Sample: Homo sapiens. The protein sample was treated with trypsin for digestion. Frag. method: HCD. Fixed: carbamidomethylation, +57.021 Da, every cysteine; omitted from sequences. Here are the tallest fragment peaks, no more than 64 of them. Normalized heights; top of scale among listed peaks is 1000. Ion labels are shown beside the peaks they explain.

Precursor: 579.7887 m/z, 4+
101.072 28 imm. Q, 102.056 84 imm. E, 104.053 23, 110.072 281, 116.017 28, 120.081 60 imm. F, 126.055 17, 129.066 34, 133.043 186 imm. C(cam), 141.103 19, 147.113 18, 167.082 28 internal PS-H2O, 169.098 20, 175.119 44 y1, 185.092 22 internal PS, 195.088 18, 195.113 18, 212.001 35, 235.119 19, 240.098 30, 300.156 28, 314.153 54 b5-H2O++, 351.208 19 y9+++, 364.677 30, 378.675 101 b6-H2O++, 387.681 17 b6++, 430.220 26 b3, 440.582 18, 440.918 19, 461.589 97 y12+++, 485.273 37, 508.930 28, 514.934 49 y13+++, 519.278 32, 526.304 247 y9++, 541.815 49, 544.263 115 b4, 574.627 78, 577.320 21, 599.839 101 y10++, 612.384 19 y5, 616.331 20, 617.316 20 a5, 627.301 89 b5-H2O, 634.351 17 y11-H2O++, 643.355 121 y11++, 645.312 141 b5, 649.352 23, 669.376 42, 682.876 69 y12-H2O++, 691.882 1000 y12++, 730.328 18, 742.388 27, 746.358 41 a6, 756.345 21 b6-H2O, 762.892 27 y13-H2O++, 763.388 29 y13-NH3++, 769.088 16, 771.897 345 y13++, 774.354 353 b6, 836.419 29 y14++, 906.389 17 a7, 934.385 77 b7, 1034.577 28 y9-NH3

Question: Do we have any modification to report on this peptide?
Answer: No reportable modification.

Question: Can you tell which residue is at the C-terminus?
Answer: Arginine (R).

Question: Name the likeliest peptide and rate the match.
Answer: RSWNTECPSFPGERPLQVR
Est. probability: 0.99

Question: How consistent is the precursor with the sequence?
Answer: Referenced to the computed m/z of 579.7880, the error is +1.2 ppm.

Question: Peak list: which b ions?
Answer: b3, b4, b5, b6 and b7.

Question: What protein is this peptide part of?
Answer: DNA repair-scaffolding protein (SPIDR, Q14159), residues 14 to 32.

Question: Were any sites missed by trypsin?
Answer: Missed sites: 1, after R1.